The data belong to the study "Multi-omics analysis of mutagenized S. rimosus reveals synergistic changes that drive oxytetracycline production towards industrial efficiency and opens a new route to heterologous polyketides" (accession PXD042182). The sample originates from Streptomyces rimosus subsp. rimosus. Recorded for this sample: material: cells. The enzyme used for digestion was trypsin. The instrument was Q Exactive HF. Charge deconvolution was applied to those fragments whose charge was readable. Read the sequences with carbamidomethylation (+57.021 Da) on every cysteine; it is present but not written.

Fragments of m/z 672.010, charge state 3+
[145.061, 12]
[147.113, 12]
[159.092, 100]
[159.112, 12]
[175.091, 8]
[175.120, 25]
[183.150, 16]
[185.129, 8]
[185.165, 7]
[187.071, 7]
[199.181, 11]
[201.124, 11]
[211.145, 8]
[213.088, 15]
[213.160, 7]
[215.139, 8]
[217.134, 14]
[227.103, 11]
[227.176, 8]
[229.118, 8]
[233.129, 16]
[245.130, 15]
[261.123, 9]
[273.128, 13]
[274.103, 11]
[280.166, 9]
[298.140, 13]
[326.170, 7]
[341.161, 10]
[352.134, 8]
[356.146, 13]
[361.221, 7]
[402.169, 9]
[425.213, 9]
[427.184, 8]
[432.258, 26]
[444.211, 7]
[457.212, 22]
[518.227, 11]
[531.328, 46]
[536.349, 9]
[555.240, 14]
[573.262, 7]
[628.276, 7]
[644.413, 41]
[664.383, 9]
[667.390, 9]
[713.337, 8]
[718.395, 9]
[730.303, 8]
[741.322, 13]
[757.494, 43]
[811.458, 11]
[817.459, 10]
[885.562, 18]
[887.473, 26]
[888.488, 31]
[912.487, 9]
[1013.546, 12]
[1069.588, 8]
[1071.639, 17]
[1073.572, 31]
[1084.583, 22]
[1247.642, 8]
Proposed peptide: AMWPEEAQWQLLVASVR - almost certain, 99%
Modified residues: none; Formula: C92H140N24O25S; Monoisotopic mass: 2013.0142 Da; Bond coverage: 8 of 16; Species: Streptomyces rimosus; Order taken from the database: A1-Q8, S15-V16
Assigned peaks: y1 (175.120), y3 (361.221), y4 (432.258), y5 (531.328), y6 (644.413), y7 (757.494), y8 (885.562), y9 (1071.639), a2 (175.091), int(PEE) (356.146), int(PEEA) (427.184), int(PEEAQ) (555.240), int(PEEAQW) (741.322), Imm-W (159.092)